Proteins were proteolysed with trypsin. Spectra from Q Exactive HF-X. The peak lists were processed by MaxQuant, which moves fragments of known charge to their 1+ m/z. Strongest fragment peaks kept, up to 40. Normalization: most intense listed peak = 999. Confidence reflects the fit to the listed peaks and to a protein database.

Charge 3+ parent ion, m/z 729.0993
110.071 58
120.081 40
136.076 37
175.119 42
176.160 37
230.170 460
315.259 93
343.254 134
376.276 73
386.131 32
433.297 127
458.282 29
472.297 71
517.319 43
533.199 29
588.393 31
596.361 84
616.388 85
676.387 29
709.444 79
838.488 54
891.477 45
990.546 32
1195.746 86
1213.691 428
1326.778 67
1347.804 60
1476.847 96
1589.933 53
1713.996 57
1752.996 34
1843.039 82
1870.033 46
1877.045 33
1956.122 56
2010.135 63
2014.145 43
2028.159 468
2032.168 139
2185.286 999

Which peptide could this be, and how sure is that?
(+229.16)-IEGFTNVK(+229.16)ELYGK(+229.16) (confidence 0.99)

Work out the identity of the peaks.
mz,ion
120.081,imm. F
136.076,imm. Y
230.170,intact tag
315.259,a_1
343.254,b_1
376.276,y_1
433.297,y_2
472.297,b_2
596.361,y_3
676.387,b_4
709.444,y_4
838.488,y_5
891.477,b_6
990.546,b_7
1195.746,y_6
1347.804,b_8
1476.847,b_9
1589.933,b_10
1713.996,y_11
1752.996,b_11
1843.039,y_12
2185.286,precursor